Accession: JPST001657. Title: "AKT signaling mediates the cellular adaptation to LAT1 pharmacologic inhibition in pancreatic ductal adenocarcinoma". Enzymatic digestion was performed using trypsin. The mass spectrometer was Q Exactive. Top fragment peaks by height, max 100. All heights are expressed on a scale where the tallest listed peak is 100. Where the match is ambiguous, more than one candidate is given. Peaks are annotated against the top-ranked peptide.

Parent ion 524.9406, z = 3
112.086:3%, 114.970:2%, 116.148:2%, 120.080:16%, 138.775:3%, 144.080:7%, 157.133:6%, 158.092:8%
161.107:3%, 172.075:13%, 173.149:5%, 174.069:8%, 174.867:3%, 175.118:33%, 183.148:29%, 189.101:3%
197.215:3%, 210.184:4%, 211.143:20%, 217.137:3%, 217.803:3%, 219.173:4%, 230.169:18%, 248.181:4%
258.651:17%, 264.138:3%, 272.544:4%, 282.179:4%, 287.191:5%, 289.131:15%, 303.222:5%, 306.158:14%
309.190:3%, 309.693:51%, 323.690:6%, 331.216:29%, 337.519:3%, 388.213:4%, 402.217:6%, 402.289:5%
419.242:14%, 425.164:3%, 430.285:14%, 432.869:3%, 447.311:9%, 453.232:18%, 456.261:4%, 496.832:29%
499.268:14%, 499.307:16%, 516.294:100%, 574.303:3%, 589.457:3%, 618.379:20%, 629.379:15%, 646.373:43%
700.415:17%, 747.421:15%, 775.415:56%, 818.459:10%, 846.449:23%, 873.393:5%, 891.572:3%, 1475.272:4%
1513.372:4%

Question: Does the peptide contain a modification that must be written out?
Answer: Reportable modification: yes; a TMT 6/10/11-plex tag on the N-terminus and phosphorylation on S3.

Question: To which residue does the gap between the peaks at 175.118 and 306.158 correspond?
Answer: The gap comes to 131.040. The residue that fits is methionine (M), residue mass 131.040.

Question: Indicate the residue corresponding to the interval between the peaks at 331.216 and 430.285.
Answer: Measured gap 99.069 versus residue mass 99.068: a match to valine (V).

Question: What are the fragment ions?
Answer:
| m/z | ion |
|---|---|
| 112.09 | imm R-NH3 |
| 120.08 | imm F |
| 158.09 | y1-NH3 |
| 175.12 | y1 |
| 183.15 | int LP-CO |
| 211.14 | int LP |
| 230.17 | whole tag |
| 258.65 | y4^2 |
| 282.18 | int ALP |
| 289.13 | y2-NH3 |
| 303.22 | a1 |
| 306.16 | y2 |
| 331.22 | b1 |
| 402.22 | y3-NH3 |
| 402.29 | a2 |
| 419.24 | y3 |
| 430.29 | b2 |
| 499.27 | y4-NH3 |
| 499.31 | b3-H3PO4 |
| 516.29 | y4 |
| 629.38 | y5 |
| 646.37 | b4-H3PO4 |
| 700.42 | y6 |
| 775.42 | b5-H3PO4 |
| 846.45 | b6-H3PO4 |
| 873.39 | b5 |

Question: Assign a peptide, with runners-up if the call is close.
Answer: (tmt)-TVS(ph)FEALPIMR, probability 99%

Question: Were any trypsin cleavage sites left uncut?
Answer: No missed sites.